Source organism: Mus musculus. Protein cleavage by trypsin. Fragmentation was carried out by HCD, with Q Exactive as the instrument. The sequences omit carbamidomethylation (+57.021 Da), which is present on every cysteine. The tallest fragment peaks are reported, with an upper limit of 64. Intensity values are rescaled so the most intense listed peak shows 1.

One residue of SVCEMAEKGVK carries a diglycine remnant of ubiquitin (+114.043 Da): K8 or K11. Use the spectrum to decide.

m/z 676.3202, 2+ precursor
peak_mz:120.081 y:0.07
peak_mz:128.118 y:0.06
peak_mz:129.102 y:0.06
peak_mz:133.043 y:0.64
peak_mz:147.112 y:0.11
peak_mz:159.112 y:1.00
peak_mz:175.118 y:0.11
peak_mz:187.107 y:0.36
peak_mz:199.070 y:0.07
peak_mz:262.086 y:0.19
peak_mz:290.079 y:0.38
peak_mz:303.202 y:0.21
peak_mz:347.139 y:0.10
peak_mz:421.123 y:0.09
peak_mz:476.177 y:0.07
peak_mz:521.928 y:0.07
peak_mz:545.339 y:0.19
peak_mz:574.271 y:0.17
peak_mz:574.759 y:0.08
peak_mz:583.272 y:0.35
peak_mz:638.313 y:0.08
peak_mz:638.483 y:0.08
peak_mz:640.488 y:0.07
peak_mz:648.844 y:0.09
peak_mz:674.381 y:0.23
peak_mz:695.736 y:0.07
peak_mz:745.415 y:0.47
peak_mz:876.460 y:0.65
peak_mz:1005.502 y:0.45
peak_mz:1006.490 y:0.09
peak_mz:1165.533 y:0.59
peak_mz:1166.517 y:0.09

Judged by y1 at 147.112 and y3 at 303.202, the fit is to K8 and not to K11. K8 is the modified position, so the peptide reads SVCEMAEK[GG]GVK.

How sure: secure, 99%
Fragment annotation: 129.102 [y1-H2O], 133.043 [C(cam) immonium], 147.112 [y1], 159.112 [a2], 187.107 [b2], 262.086 [int CE-CO], 290.079 [int CE], 303.202 [y3], 347.139 [b3], 421.123 [int CEM], 476.177 [b4], 545.339 [y4], 574.759 [y9-NH3++], 583.272 [y9++], 674.381 [y5], 745.415 [y6], 876.460 [y7], 1005.502 [y8], 1165.533 [y9]